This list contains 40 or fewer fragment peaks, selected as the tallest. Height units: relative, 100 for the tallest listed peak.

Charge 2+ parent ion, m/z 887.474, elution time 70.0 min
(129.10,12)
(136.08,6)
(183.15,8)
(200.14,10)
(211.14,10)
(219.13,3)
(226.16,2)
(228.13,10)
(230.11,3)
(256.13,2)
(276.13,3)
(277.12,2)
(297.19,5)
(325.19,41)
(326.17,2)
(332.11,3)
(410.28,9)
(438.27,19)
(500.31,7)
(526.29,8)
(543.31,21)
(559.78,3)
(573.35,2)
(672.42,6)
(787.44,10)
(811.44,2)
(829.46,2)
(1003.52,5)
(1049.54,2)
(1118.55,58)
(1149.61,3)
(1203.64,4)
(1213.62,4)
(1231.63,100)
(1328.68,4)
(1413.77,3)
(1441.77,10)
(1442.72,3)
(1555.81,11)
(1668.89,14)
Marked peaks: LP-CO internal (183.15), LN-CO internal (200.14), LP internal (211.14), y2 (219.13), LN internal (228.13), PLN internal (325.19), DLP internal (326.17), DSE internal (332.11), LPLN internal (438.27), y5-NH3 (526.29), y5 (543.31), b10(2+) (559.78), b5 (573.35), b6 (672.42), b7 (787.44), b9 (1003.52), b10 (1118.55), a11 (1203.64), b11-H2O (1213.62), b11 (1231.63), b12 (1328.68), a13 (1413.77), b13 (1441.77), b14 (1555.81), b15 (1668.89)
Top hit: FIRGVVDSEDLPLNIS
Confidence in the match: very likely
Lower-ranked matches: FIRGVVDSEDIPLNLS [long shot]
The I/L forms fit the peaks equally well.
Chemical formula: C79H128N20O26; Calculated mass: 1772.9309 Da; Intensity explained: 85%; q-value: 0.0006; Measured neutral mass: 1772.933 Da

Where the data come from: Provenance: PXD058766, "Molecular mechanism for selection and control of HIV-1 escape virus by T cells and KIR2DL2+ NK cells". The study covers Homo sapiens and Human immunodeficiency virus 1. HLA class I-peptide complexes immunoprecipitated with W6/32 from infected cells, acid-eluted, RP-HPLC pre-fractionated into odd/even pools; nanoLC C18 60 min gradient, Q Exactive HF-X DDA, HCD. Recorded for this sample: strain: CD4.221-C*12:02; material: B lymphoblastoid cells; treatment: HIV-1 NL4-3 PolV472A infection; genotype: virus Pol V472A mutant; time: 3 days post infection; extract: HLA class I peptides (W6/32 immunoprecipitation); fraction: even fraction pool. Proteolytic digestion was not part of the sample preparation.